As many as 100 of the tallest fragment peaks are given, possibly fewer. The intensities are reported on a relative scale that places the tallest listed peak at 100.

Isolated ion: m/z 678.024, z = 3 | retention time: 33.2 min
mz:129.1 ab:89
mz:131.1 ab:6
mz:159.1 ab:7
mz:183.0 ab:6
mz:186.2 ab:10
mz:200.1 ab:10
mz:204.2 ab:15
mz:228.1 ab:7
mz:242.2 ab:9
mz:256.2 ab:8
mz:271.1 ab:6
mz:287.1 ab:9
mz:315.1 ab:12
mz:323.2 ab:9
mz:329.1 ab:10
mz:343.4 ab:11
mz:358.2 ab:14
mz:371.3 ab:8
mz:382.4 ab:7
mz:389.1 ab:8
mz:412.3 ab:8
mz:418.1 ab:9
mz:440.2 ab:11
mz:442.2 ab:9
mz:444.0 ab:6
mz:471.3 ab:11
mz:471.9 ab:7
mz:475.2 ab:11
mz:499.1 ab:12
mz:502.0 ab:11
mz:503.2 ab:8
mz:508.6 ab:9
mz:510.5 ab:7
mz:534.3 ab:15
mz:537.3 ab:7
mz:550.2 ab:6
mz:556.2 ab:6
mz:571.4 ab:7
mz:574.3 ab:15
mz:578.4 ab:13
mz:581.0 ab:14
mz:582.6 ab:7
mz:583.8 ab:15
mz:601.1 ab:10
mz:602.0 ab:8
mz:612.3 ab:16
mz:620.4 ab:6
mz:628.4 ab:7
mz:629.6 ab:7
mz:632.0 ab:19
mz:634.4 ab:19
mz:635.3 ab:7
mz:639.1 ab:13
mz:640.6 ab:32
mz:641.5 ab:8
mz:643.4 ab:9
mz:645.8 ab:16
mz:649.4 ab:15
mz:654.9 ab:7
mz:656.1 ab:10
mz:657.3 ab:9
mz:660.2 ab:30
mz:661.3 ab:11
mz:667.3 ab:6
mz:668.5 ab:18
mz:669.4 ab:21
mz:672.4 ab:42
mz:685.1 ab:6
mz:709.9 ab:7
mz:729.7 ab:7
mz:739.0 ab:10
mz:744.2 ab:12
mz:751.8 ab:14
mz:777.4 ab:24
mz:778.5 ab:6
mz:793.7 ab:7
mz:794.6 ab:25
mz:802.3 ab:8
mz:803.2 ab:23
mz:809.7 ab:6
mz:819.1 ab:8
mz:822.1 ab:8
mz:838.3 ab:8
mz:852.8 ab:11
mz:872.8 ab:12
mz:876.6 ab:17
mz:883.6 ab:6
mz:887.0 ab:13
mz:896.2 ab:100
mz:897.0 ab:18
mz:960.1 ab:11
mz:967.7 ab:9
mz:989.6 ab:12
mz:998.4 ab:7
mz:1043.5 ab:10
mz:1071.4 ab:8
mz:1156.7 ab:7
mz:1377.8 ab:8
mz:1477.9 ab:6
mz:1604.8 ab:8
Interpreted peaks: {"y2": 204.2, "y6": 534.3, "y7": 649.4, "y8": 777.4, "y9": 876.6, "y10": 989.6, "y12^2": 574.3, "y13^2": 632.0, "y14": 1377.8, "y15^2": 739.0, "y16": 1604.8, "y16^2": 803.2, "y17^2": 852.8, "y18^2": 896.2, "y19^2": 960.1, "y19^3": 640.6, "b2": 242.2, "b11": 1156.7, "b12^2": 628.4, "b16^2": 822.1, "y1-H2O": 129.1, "y2-H2O": 186.2, "y3-H2O": 315.1, "y18-H2O^2": 887.0, "p-H2O^3": 672.4}
Peptide call: IKSVQVDDSAIVKDGSGEGK
Estimated confidence: high
Molecular formula: C85H146N24O33; Matched intensity: 42%; Backbone bonds with an ion: 15 of 19; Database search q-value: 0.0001; Protein: Maltokinase (treS, A0A1S1P8L9); Location: 604-623; Protein's organism: Methylorubrum extorquens; Neutral mass: 2031.050 Da; Stretches of unproven order: S9-A10, G15-S16, G17-E18, G19-K20

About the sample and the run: Sample species: Methylorubrum extorquens PA1. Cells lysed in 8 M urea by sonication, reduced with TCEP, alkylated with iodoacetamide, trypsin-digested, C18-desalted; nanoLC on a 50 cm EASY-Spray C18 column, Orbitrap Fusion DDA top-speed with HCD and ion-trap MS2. Recorded for this sample: strain: PA1; material: bacterial cells; setting: in planta (Arabidopsis thaliana phyllosphere). The peptides result from digestion with trypsin. Spectra from Orbitrap Fusion, fragmentation method HCD. Low-resolution MS/MS; allow 0.5 m/z on fragment masses.